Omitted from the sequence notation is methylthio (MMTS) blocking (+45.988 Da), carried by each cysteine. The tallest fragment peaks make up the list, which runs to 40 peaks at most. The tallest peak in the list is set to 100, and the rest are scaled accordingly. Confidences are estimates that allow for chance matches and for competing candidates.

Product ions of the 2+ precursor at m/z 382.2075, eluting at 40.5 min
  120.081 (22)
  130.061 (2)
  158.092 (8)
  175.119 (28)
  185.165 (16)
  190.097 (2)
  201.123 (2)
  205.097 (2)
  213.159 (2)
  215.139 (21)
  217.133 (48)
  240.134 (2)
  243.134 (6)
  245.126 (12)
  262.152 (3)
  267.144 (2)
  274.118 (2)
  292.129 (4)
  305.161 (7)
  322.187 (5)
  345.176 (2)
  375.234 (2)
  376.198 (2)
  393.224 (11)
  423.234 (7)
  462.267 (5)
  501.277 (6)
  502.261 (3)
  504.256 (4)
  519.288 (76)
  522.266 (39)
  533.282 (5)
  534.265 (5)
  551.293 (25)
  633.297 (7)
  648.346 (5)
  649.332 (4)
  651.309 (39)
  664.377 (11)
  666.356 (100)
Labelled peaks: 175.119 [y1 +R], 262.152 [y2 +S], 375.234 [y3 +I], 462.267 [y4 +S], 519.288 [y5 +G], 666.356 [y6 +F], 245.126 [b2 +PF], 502.261 [b5 +GSI], 158.092 [y1-NH3], 501.277 [y5-H2O], 648.346 [y6-H2O], 649.332 [y6-NH3], 217.133 [a2], 201.123 [int(SI)], 205.097 [int(FG)], 274.118 [int(FGS-H2O)], 292.129 [int(FGS)], 345.176 [int(GSIS)], 120.081 [imm(F)]
Rank 1: PFGSISR, probability 99%
Mods: none | Formula: C34H54N10O10 | Share of listed intensity explained: 61% | Cleavages seen: 6 of 6 | Measured neutral mass: 762.400 Da

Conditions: Sample source (organism): Marchantia polymorpha. Digest: trypsin. Setup: Orbitrap Exploris 480, HCD.